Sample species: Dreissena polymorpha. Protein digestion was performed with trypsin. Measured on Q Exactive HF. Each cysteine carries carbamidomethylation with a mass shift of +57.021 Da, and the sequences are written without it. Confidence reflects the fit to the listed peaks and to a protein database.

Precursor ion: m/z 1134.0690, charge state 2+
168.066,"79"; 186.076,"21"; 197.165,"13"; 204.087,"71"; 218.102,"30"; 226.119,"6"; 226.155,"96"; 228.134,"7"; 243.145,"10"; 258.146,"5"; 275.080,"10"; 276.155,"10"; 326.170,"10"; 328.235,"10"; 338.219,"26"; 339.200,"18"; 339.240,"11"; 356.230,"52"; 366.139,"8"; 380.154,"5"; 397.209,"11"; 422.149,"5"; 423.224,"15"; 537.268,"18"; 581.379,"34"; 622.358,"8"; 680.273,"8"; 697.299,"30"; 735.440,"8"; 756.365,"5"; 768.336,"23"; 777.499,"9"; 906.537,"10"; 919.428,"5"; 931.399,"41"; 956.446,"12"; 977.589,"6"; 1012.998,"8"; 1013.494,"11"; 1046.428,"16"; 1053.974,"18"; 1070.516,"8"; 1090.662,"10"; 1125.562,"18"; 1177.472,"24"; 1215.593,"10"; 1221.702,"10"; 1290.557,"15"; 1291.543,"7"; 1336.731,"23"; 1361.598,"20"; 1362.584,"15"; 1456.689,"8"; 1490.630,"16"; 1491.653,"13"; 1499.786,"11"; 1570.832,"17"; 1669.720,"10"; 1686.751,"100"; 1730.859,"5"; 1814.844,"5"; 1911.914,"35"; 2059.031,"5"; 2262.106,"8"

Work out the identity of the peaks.
y2 +EK at 276.155; y3 +F at 423.224; y4 +N at 537.268; y5 +C at 697.299; y6 +A at 768.336; y7 +Y at 931.399; y12 at 1490.630; y14 +PV at 1686.751; y15 +K at 1814.844; y16 +P at 1911.914; y16++ at 956.446; y17++ +L at 1012.998; b2 +KN at 243.145; b3 +L at 356.230; b5 +PK at 581.379; b7 +PV at 777.499; b12 at 1336.731; b13 +Y at 1499.786; b14 +A at 1570.832; b15 +C at 1730.859; y2-H2O at 258.146; y5-NH3 at 680.273; y14-NH3 at 1669.720; b2-NH3 at 226.119; b3-H2O at 338.219; b3-NH3 at 339.200; a3 at 328.235; int PK at 226.155; int NL at 228.134; int CN at 275.080; int LPK at 339.240; int CNF at 422.149; y17++ isotope at 1013.494

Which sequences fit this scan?
KNLPKPVDALMEYACNFEK (99%)